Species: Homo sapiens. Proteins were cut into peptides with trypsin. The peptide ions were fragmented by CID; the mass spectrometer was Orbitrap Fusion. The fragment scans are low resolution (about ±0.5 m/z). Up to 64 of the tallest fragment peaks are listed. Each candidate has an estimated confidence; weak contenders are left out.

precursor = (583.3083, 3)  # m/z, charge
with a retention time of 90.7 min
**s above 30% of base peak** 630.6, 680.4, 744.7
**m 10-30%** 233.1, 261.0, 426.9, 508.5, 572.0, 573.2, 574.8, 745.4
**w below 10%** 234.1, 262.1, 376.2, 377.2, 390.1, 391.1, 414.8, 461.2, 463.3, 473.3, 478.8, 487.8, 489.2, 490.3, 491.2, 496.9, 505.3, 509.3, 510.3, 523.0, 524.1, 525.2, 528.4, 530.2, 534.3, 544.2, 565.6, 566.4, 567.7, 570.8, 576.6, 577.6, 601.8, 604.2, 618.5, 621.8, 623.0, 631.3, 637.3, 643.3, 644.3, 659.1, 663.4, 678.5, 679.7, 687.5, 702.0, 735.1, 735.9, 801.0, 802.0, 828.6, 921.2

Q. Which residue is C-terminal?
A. Lysine, K.

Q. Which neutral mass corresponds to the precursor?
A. The value is 1746.903 Da, the product of (m/z − 1.00728) and 3.

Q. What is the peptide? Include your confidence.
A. FLEVDEYPEHIK[TMT6plex], confident, 99%

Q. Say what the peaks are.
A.
233.1  a2
261.0  b2
376.2  y1
377.2  y1 M+1
390.1  b3
391.1  b3 M+1
426.9  y5++
508.5  y6++
604.2  b5
630.6  y8++ or b10++
679.7  y9++
744.7  y10++

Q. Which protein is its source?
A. Ubiquitin carboxyl-terminal hydrolase 47 (USP47, Q96K76), residues 572 to 583.

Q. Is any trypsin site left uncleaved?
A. None.

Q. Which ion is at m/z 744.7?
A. The peak at m/z 744.7 is y10++: the last 10 residues (EVDEYPEHIK), charge 2+.

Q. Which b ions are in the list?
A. b2, b3 and b5.